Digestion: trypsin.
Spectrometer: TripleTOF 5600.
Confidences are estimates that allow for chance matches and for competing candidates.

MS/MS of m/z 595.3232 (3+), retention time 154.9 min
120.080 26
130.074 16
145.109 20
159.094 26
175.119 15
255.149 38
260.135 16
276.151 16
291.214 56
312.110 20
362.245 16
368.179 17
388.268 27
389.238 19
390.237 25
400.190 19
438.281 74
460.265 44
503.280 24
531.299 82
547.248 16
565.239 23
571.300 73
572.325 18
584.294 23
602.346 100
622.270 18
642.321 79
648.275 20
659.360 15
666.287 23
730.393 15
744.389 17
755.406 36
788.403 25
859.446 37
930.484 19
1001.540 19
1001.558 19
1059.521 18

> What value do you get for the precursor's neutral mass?
1782.948 Da, where the mass equals 3 times (m/z − 1.00728).

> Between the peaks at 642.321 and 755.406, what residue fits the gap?
Subtraction gives 113.085, which matches the residue mass of leucine or isoleucine (L/I) (113.084).

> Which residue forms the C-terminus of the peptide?
That is arginine (R).

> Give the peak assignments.
y1 at 175.119, y6 at 571.300, y7 at 642.321, y8 at 755.406, b1 at 276.151, b2 at 389.238, b3 at 460.265, b4 at 531.299, b5 at 602.346, b6 at 788.403, b7 at 859.446, b8 at 930.484, y2-NH3 at 255.149, internal AAAW at 400.190, W immonium at 159.094, tag ion at 145.109

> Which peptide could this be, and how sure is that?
{"[iTRAQ4plex]-MLAAAWAAVLAGGGQPR": 0.99}

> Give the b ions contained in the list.
b1, b2, b3, b4, b5, b6, b7 and b8.

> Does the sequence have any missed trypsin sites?
There are none.